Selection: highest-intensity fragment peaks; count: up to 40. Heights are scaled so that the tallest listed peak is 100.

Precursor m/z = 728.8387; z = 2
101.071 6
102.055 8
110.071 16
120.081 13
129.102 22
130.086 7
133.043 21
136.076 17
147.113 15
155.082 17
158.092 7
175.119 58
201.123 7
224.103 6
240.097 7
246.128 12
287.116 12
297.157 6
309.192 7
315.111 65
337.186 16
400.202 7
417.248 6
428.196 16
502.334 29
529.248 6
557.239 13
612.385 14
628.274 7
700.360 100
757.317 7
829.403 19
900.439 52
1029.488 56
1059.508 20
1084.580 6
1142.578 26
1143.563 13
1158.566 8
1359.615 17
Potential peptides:
- PGC(cam)LEAEPGELER, probability 0.99
PTMs: carbamidomethylation on C3 | Theoretical neutral mass: 1455.6664 Da | Error: -2.4 ppm | Intensity explained: 67% | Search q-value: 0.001 | Neutral mass: 1455.663 Da
Fragment assignments:
mz,ion
700.360,y6
315.111,b3
175.119,y1
1029.488,y9
900.439,y8
1142.578,y10
133.043,C(cam) immonium
829.403,y7
1359.615,y12
155.082,b2
428.196,b4
557.239,b5
287.116,a3
102.055,E immonium
400.202,a4
757.317,b7
628.274,b6
158.092,y1-NH3
417.248,y3

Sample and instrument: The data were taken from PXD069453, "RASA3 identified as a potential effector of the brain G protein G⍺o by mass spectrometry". The sample analysed here came from Mus musculus. Enzyme: trypsin. Instrument: Q Exactive Plus (fragmentation by HCD).